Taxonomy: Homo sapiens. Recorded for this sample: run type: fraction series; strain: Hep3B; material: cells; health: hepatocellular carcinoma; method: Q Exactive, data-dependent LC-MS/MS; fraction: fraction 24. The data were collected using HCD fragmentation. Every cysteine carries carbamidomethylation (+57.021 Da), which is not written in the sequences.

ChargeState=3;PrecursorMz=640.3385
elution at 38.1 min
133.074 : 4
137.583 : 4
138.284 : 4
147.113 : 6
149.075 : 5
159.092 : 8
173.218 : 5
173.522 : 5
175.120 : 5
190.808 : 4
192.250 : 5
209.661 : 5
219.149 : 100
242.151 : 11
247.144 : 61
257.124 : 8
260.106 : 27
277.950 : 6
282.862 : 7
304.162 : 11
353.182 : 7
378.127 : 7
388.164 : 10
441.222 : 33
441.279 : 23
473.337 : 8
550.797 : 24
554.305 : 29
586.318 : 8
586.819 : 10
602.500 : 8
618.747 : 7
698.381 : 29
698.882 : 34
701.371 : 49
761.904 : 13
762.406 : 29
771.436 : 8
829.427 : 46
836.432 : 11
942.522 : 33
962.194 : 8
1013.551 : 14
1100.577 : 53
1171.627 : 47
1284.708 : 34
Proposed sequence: VFMQQLASALQFLHER selected as M+1 (prob. 90%)
Monoisotopic mass: 1916.9931 Da; Backbone bonds with an ion: 12 of 15; Protein: Serine/threonine-protein kinase ULK3 (ULK3, Q6PHR2); Residues: 116-131; Observed mass: 1917.994 Da (M+1 peak); Order not shown by the fragments: V1-F2, M3-Q5
Matched peaks: 175.12 y1; 219.15 a2; 242.15 int(QL); 247.14 b2; 257.12 int(QQ); 260.11 int(MQ); 304.16 y2; 388.16 int(MQQ); 441.22 y3; 550.80 y9^2; 554.31 y4; 586.32 y10^2; 586.82 y10^2 M+1; 698.38 y12-NH3^2; 698.88 y12-NH3^2 M+1; 701.37 y5; 761.90 y13-H2O^2; 762.41 y13-NH3^2; 829.43 y6; 836.43 y14^2; 942.52 y7; 1013.55 y8; 1100.58 y9; 1171.63 y10; 1284.71 y11